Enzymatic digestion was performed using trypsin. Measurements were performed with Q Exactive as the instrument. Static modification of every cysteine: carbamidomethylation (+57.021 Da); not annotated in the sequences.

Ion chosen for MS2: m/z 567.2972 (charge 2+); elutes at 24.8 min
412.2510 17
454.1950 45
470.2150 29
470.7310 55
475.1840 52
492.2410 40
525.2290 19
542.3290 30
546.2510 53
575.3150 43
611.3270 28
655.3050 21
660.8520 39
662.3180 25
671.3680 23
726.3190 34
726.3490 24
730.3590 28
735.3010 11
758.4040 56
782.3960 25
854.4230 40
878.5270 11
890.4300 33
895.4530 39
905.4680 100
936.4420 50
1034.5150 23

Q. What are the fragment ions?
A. {"y6": 542.3290, "y7": 671.3680, "y8": 758.4040, "y9": 905.4680, "y10": 1034.5150, "b9": 890.4300}

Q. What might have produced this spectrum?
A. VEFSEGVAAPK, 0.99

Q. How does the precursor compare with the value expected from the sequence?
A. The deviation from the calculated m/z of 567.2955 is +3.0 ppm.

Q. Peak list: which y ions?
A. y6, y7, y8, y9 and y10.

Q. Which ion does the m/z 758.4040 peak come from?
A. The signal at m/z 758.4040 corresponds to y8, namely the last 8 residues (SEGVAAPK), charge 1+.

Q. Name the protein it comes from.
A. ATP syntase-associated protein ASA1 (Asa1, Q85KI7), residues 30 to 40; the same sequence is also encoded elsewhere (other genes: 1).